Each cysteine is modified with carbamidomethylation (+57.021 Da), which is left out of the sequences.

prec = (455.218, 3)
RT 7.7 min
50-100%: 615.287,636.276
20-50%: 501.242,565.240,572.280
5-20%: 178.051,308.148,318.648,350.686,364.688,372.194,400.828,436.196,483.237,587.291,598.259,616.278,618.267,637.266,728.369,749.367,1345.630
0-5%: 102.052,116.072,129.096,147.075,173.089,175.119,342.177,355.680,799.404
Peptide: NTRNEIAEM(ox)NR - 99%
Chemical formula: C52H90N20O21S; Cleavages seen: 6 of 10; Protein: Keratin, type II cytoskeletal 7 (Krt7, Q9DCV7); Organism: Mus musculus; Precursor neutral mass: 1362.632 Da; Order not fixed by the main ion series: N1-R3, N4-E5, M9-N10
Fragment annotation: {"175.119": "y1", "308.148": "b5(2+)", "318.648": "y5(2+)", "355.680": "b6-18(2+)", "364.688": "b6(2+)", "372.194": "b3", "436.196": "y3", "501.242": "y4-64", "565.240": "y4", "572.280": "y5-64", "587.291": "a5", "598.259": "b5-17", "615.287": "b5", "618.267": "y5-18", "636.276": "y5", "728.369": "b6", "749.367": "y6", "799.404": "b7"}

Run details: The sample was sourced from Mus musculus. The sample: material: tandem affinity purification eluate from stable cell line lysate. Digestion was done with trypsin. Acquisition was done on TripleTOF 5600.